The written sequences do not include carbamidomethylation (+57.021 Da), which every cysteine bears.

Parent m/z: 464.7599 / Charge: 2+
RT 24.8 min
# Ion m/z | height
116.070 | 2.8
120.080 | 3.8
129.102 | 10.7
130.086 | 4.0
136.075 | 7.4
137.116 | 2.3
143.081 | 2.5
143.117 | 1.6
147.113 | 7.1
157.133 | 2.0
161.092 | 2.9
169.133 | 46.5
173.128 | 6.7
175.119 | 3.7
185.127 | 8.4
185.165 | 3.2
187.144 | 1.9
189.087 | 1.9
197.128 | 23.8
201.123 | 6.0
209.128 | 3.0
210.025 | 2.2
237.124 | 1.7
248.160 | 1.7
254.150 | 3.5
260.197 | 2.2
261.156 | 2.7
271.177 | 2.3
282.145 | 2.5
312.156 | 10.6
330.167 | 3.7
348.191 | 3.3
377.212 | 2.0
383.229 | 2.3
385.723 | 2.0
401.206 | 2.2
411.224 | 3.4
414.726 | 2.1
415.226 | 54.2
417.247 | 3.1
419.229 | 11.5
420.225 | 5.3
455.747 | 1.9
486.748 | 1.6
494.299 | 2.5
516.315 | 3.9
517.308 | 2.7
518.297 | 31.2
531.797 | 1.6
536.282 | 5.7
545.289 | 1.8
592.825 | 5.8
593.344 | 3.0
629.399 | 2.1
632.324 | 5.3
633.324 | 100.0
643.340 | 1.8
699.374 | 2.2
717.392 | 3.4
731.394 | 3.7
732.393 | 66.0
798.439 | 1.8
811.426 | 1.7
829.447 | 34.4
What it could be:
1. VPVDVAYR[Label:13C(6)15N(4)]: secure, 99%
Theoretical neutral mass: 927.5053 Da | Precursor mass error: -0.1 ppm | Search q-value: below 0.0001 | Observed mass: 927.505 Da | Order taken from the database: none
Fragment matches: 136.08 (Imm-Y) | 169.13 (a2) | 185.13 (y1) | 197.13 (b2) | 312.16 (int. PVD) | 348.19 (y2) | 383.23 (a4) | 411.22 (b4) | 415.23 (y7++) | 419.23 (y3) | 518.30 (y4) | 633.32 (y5) | 732.39 (y6) | 829.45 (y7)

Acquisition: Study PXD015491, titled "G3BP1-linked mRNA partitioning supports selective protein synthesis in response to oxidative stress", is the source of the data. This one is from Homo sapiens. The sample: strain: PC-3; material: cells; extract: streptavidin pull-down of APEX-biotinylated proteins; silac mix: light empty-vector APEX control and heavy APEX-G3BP1. The peptides result from digestion with trypsin. Spectra from Orbitrap Fusion Lumos, fragmentation method HCD.